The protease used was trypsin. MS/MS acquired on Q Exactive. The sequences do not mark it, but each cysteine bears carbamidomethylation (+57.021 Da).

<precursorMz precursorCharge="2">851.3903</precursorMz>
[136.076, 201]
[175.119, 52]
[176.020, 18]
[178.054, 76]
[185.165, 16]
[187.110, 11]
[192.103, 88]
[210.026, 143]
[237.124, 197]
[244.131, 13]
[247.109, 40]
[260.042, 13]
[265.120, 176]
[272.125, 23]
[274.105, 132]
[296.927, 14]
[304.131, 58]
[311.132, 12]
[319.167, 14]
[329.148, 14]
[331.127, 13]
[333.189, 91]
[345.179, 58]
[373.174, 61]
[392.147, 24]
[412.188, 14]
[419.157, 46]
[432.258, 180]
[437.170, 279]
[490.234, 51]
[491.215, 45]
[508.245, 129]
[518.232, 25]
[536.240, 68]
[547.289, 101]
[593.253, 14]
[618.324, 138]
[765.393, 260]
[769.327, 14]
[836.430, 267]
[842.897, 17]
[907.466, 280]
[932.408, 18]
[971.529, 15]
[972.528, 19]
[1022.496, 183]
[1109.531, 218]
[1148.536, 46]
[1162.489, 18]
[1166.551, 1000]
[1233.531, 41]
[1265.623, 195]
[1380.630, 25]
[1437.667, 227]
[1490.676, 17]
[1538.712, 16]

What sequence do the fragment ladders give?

Charge 2+ and m/z 851.3903 put the neutral mass of the precursor at 1700.766 Da.

y series, read from the C-terminus, starting from water plus a proton (19.018):
y1 175.119: +156.101 = R
y3 333.189: +158.070 = possibly A + S, or G + T (order not shown)
y4 432.258: +99.069 = V
y5 547.289: +115.031 = D
y6 618.324: +71.035 = A
y7 765.393: +147.069 = F
y8 836.430: +71.037 = A
y9 907.466: +71.036 = A
y10 1022.496: +115.030 = D
y11 1109.531: +87.035 = S
y12 1166.551: +57.020 = G
y13 1265.623: +99.072 = V
y14 1380.630: +115.007 = D
y15 1437.667: +57.037 = G
y16 1538.712: +101.045 = T
Subtracting the last y ion from MH+: 163.06 = Y

b ions in order from the N-terminus, measured from a proton (1.007):
b2 265.120: +264.113 = possibly T + Y (order not shown)
b4 437.170: +172.050 = possibly D + G (order not shown)
b5 536.240: +99.070 = V
b6 593.253: +57.013 = G

So far the sequence reads YTGDVGSDAAFADV(158.070 Da)R, with masses in place of the unread parts.

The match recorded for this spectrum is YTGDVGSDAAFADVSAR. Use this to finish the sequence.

SA accounts for the 158.070 gap (calc. 158.069).
Calculated mass 1700.764 Da; observed 1700.766 Da.

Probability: 0.99
Peaks accounted for:
136.076 → immonium Y
175.119 → y1
187.110 → internal VS
237.124 → a2
244.131 → internal VGS
247.109 → b2-H2O
265.120 → b2
272.125 → internal GDV
274.105 → internal TGD
304.131 → b3-H2O
329.148 → internal GDVG
331.127 → internal GSDA
333.189 → y3
373.174 → internal TGDV
419.157 → b4-H2O
432.258 → y4
437.170 → b4
508.245 → a5
518.232 → b5-H2O
536.240 → b5
547.289 → y5
593.253 → b6
618.324 → y6
765.393 → y7
836.430 → y8
907.466 → y9
1022.496 → y10
1109.531 → y11
1148.536 → y12-H2O
1166.551 → y12
1265.623 → y13
1380.630 → y14
1437.667 → y15
1538.712 → y16